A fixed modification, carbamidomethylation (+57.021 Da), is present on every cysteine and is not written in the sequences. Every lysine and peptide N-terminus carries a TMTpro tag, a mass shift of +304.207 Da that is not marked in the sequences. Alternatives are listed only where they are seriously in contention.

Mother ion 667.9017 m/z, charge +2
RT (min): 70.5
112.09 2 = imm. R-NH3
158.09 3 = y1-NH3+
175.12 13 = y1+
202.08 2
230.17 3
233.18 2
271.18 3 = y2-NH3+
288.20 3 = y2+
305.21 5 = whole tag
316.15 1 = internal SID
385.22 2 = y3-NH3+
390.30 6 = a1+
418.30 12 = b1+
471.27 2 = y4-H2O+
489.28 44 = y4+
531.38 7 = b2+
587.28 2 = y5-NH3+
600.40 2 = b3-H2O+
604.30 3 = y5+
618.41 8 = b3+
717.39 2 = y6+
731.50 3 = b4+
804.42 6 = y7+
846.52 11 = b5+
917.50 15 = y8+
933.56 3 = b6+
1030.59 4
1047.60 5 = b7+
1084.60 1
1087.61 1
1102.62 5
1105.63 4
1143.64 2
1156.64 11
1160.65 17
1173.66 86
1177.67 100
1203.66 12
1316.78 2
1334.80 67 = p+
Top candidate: ILSIDSNLR (secure)
Mods: only the fixed ones | Calculated mass: 1333.7890 Da | Precursor error: -0.1 ppm | Share of listed intensity explained: 47% | Bonds covered: 8 of 8 | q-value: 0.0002 | Organism: Rattus norvegicus | Residues the ladder does not order: none

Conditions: Organism of origin: Rattus norvegicus. Enzyme used for proteolysis: trypsin. The measurements were made on Q Exactive HF.